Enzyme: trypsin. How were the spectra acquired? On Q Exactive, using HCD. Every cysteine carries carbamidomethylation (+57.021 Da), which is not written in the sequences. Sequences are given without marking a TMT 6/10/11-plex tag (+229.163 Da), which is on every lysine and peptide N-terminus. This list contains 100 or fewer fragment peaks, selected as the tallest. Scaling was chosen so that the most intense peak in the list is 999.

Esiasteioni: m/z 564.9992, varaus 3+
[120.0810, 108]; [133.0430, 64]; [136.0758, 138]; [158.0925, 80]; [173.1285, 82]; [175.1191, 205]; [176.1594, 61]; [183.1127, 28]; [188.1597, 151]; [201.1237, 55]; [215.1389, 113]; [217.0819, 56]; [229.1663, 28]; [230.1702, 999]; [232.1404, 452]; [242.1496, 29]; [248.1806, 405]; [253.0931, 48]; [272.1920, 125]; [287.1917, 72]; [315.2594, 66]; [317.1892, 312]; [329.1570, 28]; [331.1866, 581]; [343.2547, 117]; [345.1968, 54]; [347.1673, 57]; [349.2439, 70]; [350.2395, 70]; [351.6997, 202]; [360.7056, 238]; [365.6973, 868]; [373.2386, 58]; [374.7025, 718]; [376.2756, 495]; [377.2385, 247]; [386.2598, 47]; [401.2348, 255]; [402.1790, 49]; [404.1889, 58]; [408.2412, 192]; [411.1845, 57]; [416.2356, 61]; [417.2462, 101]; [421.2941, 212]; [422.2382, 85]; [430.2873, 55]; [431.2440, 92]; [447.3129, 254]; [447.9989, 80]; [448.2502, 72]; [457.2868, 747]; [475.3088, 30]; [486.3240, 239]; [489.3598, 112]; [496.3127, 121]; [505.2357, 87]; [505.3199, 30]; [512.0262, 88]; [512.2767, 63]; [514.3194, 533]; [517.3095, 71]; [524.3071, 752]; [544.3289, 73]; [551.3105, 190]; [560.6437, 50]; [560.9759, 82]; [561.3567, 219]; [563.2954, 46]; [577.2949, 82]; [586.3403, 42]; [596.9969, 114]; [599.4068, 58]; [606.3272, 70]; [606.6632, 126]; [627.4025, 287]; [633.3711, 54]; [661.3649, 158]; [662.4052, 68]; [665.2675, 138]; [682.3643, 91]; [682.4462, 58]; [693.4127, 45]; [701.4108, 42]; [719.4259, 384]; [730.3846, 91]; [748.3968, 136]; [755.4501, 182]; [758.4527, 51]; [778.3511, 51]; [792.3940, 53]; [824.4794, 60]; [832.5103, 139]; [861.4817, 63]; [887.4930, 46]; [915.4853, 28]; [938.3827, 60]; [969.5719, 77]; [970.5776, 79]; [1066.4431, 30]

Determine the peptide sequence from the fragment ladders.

The 3+ precursor ion, m/z 564.9992, has neutral mass 1691.976 Da.

y series, read from the C-terminus, starting from water plus a proton (19.018):
y1 376.2756: +357.2578 = K(+229.16)
y2 447.3129: +71.0373 = A
y3 561.3567: +114.0438 = N
y4 662.4052: +101.0485 = T
y5 719.4259: +57.0207 = G
y6 832.5103: +113.0844 = L/I
Remainder from the last y ion to MH+: 860.47 = residues left unassigned

Starting from a proton (1.007), the b series reads from the N-terminus:
b1 377.2385: +376.2312 = F with the terminal +229.16
b2 524.3071: +147.0686 = F
b3 661.3649: +137.0578 = H
b4 748.3968: +87.0319 = S
b5 861.4817: +113.0849 = L/I

The spectrum is assigned to FFHSLLGTNAK, calculated mass 1691.976 Da. Telling L from I takes more than these masses.

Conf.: 99%
Ion assignments:
  376.2756 y1
  447.3129 y2
  561.3567 y3
  662.4052 y4
  719.4259 y5
  832.5103 y6
  377.2385 b1
  524.3071 b2
  661.3649 b3
  331.1866 b3²⁺
  748.3968 b4
  374.7025 b4²⁺
  861.4817 b5
  431.2440 b5²⁺
  430.2873 y2-NH3
  544.3289 y3-NH3
  701.4108 y5-H2O
  351.6997 y5-NH3²⁺
  408.2412 y6-NH3²⁺
  730.3846 b4-H2O
  365.6973 b4-H2O²⁺
  422.2382 b5-H2O²⁺
  349.2439 a1
  496.3127 a2
  633.3711 a3
  173.1285 internal-SL-CO
  183.1127 internal-SL-H2O
  201.1237 internal-SL
  120.0810 imm. F
  230.1702 intact tag